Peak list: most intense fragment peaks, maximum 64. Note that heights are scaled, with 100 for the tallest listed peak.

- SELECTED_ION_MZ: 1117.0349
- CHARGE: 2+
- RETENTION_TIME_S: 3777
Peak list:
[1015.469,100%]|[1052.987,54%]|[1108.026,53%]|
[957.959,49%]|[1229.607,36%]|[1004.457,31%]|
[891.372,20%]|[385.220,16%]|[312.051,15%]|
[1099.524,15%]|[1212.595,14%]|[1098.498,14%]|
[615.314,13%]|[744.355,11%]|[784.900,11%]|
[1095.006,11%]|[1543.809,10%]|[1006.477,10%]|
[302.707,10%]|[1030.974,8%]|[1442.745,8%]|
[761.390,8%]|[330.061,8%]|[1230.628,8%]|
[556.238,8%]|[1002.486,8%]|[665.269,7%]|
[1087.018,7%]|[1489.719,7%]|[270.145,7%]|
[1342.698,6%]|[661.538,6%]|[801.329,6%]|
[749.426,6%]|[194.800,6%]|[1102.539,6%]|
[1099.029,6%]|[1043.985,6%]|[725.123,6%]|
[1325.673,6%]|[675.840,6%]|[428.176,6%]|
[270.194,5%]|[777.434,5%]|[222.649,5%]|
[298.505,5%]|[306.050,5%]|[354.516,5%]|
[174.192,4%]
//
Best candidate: LRDETETRIDLPESGSDDGK
ID confidence: 99%
Calculated monoisotopic mass: 2232.0506 Da | Matched intensity: 57% | Cleavages seen: 10 of 19 | From protein: K Homology domain-containing protein (vgln-1, Q17832) | Protein's organism: Caenorhabditis elegans | Observed mass: 2232.055 Da
Peaks accounted for: 270.194 = b2, 385.220 = b3, 615.314 = b5, 665.269 = y7, 744.355 = b6, 784.900 = b13^2, 891.372 = y9, 957.959 = b17^2, 1004.457 = y10, 1015.469 = b18^2, 1043.985 = b19^2, 1108.026 = p-H2O^2, 1212.595 = b10-NH3, 1229.607 = b10, 1325.673 = b11-NH3, 1342.698 = b11, 1489.719 = y14

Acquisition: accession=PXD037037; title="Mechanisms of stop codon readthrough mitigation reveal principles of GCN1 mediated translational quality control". The study's record names Caenorhabditis elegans and Homo sapiens. enzyme=trypsin. MS instrument: Q Exactive HF | fragmentation: HCD.